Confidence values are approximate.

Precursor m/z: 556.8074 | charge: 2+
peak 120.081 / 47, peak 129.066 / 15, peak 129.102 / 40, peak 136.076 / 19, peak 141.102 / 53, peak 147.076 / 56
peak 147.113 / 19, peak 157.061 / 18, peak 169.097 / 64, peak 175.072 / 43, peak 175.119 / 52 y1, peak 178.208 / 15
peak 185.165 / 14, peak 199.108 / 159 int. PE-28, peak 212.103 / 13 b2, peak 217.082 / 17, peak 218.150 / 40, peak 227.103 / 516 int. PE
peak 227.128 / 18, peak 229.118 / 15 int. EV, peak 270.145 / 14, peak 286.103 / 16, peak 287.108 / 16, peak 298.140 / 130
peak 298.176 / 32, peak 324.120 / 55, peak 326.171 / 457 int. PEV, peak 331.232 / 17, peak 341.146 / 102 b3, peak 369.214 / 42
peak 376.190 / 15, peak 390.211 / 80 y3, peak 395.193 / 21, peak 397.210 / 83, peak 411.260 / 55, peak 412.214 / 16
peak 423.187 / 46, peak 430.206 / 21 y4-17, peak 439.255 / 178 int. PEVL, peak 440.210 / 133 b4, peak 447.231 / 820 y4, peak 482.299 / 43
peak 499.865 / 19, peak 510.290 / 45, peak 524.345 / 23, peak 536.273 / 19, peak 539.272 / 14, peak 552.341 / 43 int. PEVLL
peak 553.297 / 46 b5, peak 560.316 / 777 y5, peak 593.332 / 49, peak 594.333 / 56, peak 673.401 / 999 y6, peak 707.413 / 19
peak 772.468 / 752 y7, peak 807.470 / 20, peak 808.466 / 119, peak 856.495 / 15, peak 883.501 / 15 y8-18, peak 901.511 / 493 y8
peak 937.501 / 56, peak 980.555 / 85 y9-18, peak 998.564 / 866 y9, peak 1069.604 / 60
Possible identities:
  (carb)-APEVLLGSQR, probability 0.85
Molecular formula: C47H81N15O16
Monoisotopic mass: 1111.5986 Da
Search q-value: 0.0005
Neutral mass: 1111.600 Da
Order not shown by the fragments: S8-Q9

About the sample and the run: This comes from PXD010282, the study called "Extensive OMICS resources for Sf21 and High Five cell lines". The study covers Spodoptera frugiperda and Trichoplusia ni. Experimental condition: strain: High Five; material: cells; extract: tryptic peptides, high pH reversed-phase prefractionated; method: MaxQuant Andromeda peak list, HCD FTMS. Digestion of the proteins employed trypsin. Multiply charged fragments may be listed at their singly charged m/z, since the data were charge-deconvoluted.